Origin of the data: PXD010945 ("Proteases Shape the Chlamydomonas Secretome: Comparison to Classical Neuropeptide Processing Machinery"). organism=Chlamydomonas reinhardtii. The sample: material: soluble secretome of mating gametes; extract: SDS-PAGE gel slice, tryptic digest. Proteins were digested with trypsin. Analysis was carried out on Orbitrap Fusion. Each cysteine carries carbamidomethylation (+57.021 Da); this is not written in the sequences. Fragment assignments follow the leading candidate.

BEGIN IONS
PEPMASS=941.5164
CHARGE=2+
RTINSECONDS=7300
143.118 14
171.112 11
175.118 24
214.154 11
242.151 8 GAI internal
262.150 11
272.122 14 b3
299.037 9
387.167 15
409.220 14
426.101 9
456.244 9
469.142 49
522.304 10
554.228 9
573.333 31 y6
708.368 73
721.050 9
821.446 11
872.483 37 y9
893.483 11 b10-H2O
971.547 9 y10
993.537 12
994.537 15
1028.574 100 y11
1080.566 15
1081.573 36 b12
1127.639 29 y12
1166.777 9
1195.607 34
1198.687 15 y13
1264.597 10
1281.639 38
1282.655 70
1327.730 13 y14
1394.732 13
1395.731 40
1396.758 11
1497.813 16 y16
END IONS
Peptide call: VDGIGLEAVGVALDGQGAIK (confidence 99%)
Modifications: none
Bond coverage: 10 of 19
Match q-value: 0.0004
Taxon: Chlamydomonas reinhardtii
Observed mass: 1881.018 Da
Residues the ladder does not order: V1-G3, G5-L6, L13-D14, G15-K20